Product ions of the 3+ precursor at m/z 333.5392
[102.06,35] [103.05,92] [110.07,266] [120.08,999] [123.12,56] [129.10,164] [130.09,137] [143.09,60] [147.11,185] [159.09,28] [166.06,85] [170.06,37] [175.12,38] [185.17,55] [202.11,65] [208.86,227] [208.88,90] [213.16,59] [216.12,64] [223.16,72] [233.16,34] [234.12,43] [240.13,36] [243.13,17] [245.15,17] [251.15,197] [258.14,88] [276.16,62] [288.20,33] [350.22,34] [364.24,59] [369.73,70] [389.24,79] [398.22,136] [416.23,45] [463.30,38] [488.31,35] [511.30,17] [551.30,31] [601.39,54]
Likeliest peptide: FIHLVLEK
Match confidence: 0.99
Modifications: none | Calculated mass: 997.5961 Da | Precursor error: -0.3 ppm | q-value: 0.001
Fragment ions: 102.06: imm. E, 110.07: imm. H, 120.08: imm. F, 129.10: y1-H2O, 130.09: y1-NH3, 147.11: y1, 185.17: int(LV-CO), 213.16: int(LV), 223.16: int(IH-CO), 233.16: a2, 243.13: int(LE), 251.15: int(IH), 258.14: y2-H2O, 276.16: y2, 350.22: int(HLV), 364.24: int(IHL), 369.73: y6(2+), 389.24: y3, 398.22: b3, 463.30: int(IHLV), 488.31: y4, 511.30: b4, 601.39: y5

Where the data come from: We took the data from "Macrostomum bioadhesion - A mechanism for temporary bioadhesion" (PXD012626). organism=Macrostomum lignano. Sample conditions: strain: DV1; material: tail tissue; extract: deglycosylated. Digestion enzyme: trypsin. Instrument and fragmentation method: Q Exactive, HCD.